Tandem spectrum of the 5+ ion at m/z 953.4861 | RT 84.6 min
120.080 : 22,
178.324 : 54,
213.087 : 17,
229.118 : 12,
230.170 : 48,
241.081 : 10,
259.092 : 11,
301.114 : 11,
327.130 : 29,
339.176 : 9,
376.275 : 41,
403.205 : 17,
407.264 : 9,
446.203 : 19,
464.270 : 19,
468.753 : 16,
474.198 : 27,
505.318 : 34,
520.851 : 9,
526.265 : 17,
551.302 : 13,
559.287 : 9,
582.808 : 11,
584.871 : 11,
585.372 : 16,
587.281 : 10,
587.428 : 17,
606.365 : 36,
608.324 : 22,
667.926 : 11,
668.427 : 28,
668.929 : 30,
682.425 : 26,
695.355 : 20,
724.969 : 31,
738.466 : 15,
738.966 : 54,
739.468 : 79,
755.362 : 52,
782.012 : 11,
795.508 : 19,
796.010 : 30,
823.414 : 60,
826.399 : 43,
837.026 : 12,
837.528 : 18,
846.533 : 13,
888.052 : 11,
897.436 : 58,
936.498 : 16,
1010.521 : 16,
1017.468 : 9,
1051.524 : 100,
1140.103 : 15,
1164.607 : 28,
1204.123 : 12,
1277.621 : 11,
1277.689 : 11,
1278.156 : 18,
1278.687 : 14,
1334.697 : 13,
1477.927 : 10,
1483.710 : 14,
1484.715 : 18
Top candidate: [TMT6plex]-AYSGSQIDILIDQGK[TMT6plex]DDEFLSNGQLLPDNFIAAC[Methylthio]TEK[TMT6plex] picked at isotope +1 (speculative) / [TMT6plex]-AYSGSQIDILIDQGK[TMT6plex]DDEFLSN[Deamidated]GQLLPDNFIAAC[Methylthio]TEK[TMT6plex] (speculative) / [TMT6plex]-AYSGSQIDILIDQ[Deamidated]GK[TMT6plex]DDEFLSNGQLLPDNFIAAC[Methylthio]TEK[TMT6plex] (speculative)
Precursor neutral mass: 4762.394 Da (M+1 peak)
Ion assignments under the best match:
* 1051.524 = b8+
* 823.414 = b6+
* 897.436 = y6+
* 755.362 = y4+
* 230.170 = tag ion
* 826.399 = y5+
* 376.275 = y1+
* 606.365 = y3+
* 505.318 = y2+
* 327.130 = internal PDN
* 1164.607 = b9+
* 474.198 = internal PDNF
* 120.080 = immonium F
* 608.324 = b4+
* 695.355 = b5+
* 464.270 = b2+
* 1484.715 = y11+ iso1
* 213.087 = internal PD
* 1010.521 = y7+
* 936.498 = b7+
* 1483.710 = y11+
* 1278.687 = b10+ iso1
* 551.302 = b3+
* 229.118 = internal ID
* 1204.123 = b18++
* 1277.689 = b10+
* 301.114 = internal DQG
* 587.281 = internal PDNFI

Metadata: The analysed material came from Mus musculus. Sample details: strain: C57BL/6J; material: quadriceps muscle; extract: TiO2 phosphopeptide enrichment (acetyl-lysine flow-through); sex: female; mixed groups: young, aged, aged + Corylin, pooled reference. Protease: trypsin. Spectra from Orbitrap Fusion Lumos.